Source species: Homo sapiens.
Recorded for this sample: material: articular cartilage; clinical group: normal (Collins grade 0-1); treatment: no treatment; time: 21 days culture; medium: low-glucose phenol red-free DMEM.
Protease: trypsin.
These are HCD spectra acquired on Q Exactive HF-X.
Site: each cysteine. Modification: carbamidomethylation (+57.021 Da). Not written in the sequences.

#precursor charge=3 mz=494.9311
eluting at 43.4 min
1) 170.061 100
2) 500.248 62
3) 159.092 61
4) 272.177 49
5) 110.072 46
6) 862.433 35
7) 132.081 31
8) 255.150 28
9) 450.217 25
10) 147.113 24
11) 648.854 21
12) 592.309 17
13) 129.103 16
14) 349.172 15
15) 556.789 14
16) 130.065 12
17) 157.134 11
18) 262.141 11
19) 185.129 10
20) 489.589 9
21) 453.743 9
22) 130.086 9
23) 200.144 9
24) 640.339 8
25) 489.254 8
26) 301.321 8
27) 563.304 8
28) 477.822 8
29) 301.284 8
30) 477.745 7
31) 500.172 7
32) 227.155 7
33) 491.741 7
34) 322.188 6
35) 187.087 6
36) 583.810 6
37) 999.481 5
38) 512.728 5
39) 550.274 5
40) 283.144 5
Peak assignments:
110.072: H immonium
129.103: y1-H2O
130.086: y1-NH3
147.113: y1
157.134: int(IA-CO)
159.092: W immonium
185.129: int(IA)
262.141: y2
272.177: a2
322.188: int(ALH)
349.172: y3
450.217: y4
489.254: precursor-NH3^3+
489.589: precursor-NH3^3+ 13C
491.741: y9-NH3^2+
500.248: y9^2+
556.789: y10^2+
563.304: y5
592.309: y11^2+
640.339: y12-NH3^2+
648.854: y12^2+
862.433: y8
999.481: y9
Likeliest peptide: WIALHGNQITSDK, probability 99%
PTMs: none; Elemental formula: C66H103N19O20; Monoisotopic mass: 1481.7627 Da; Explained intensity: 65%; Backbone bonds with an ion: 10 of 12; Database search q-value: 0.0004; Protein match: Fibromodulin (FMOD, Q06828); Species: Homo sapiens; Observed mass: 1481.771 Da; Peptide ends: one end was not made by the enzyme; Order not fixed by the main ion series: G6-Q8